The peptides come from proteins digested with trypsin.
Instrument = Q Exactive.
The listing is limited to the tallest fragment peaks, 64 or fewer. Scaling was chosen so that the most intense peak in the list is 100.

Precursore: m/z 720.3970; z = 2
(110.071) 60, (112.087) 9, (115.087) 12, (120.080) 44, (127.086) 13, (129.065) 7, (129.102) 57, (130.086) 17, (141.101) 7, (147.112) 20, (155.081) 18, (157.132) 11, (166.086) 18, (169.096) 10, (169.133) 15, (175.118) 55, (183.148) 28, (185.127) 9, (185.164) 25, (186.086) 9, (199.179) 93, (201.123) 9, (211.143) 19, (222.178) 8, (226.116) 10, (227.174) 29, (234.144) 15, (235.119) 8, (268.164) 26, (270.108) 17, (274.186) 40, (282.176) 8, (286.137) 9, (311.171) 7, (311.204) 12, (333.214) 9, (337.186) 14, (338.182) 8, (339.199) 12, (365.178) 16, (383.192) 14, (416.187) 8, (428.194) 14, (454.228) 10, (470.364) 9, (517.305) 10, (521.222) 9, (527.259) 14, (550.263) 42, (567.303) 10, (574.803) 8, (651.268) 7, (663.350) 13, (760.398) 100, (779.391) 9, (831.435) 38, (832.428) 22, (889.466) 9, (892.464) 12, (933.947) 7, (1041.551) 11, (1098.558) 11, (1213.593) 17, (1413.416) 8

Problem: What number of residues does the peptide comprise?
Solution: Number of residues: 14.

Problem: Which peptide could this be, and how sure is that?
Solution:
- ILDGPLAPIGC[Carbamidomethyl]VSK | confident, 99%

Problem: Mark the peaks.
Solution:
129.102 y1-H2O
130.086 y1-NH3
147.112 y1
199.179 a2
227.174 b2
234.144 y2
268.164 internal-GPL
270.108 internal-DGP
286.137 internal-LDG
333.214 y3
339.199 internal-GPLA
383.192 internal-LDGP
428.194 internal-PIGC[Carbamidomethyl]
527.259 internal-PIGC[Carbamidomethyl]V
550.263 y5
663.350 y6
760.398 y7
831.435 y8

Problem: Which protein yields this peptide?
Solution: Putative HTH-type transcriptional regulator rrf2-like (NITMOv2_3195, A0A0K2GFG9), residues 82 to 95.

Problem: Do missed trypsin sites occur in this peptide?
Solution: None.

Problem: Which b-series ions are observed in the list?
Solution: b2.